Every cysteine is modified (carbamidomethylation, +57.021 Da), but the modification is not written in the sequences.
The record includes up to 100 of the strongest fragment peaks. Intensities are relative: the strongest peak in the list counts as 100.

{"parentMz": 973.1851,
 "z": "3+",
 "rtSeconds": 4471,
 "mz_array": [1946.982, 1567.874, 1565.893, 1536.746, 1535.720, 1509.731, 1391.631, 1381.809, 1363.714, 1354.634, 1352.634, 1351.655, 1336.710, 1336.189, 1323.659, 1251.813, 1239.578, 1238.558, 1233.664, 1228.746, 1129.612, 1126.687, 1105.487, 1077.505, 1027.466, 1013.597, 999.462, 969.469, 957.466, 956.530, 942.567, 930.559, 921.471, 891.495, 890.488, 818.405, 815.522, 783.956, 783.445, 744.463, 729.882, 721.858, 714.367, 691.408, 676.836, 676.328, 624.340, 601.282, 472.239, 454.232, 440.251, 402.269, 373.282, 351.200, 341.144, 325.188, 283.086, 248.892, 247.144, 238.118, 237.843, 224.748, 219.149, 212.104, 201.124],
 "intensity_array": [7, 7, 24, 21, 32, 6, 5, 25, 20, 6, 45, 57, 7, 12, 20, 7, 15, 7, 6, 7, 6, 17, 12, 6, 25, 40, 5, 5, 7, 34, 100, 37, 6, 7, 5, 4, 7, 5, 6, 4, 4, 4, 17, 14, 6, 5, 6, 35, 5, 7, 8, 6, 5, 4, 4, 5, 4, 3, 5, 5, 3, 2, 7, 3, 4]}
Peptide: VFSYMDRQPNLPSPGTLAPTTLQGVVK via the M+1 peak
Assignment confidence: probable
Alternative assignments: nothing close
Intensity explained: 50% | Bond coverage: 11 of 26 | Precursor neutral mass: 2916.533 Da (M+1 peak) | Order taken from the database: V1-F2, S3-Q8, P9-N10, P12-S13, P14-T16, P19-T20, T21-Q23, G24-V25, V26-K27
Assignments:
int PN	212.104
a2+	219.149
b2+	247.144
int PNL	325.188
y4+	402.269
int PGTLA	440.251
b11++	676.328
b11++ 13C	676.836
y14++	691.408
y7+	744.463
y16++	783.445
y9+	942.567
y10+	1013.597
b8+	1027.466
y11+	1126.687
b10+	1238.558
a11+	1323.659
b25++	1336.189
b11+	1351.655
y14+	1381.809
b13+	1535.720
y16+	1565.893

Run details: Organism(s): Homo sapiens. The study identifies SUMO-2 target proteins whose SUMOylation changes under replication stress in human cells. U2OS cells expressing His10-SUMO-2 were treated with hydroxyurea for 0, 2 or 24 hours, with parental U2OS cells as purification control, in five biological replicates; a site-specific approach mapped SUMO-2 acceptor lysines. Conditions of this sample: strain: U2OS; treatment: hydroxyurea; time: 2 h; extract: His10-SUMO-2 conjugate purification (denaturing). Digestion of the proteins employed trypsin. Ion dissociation was performed by HCD.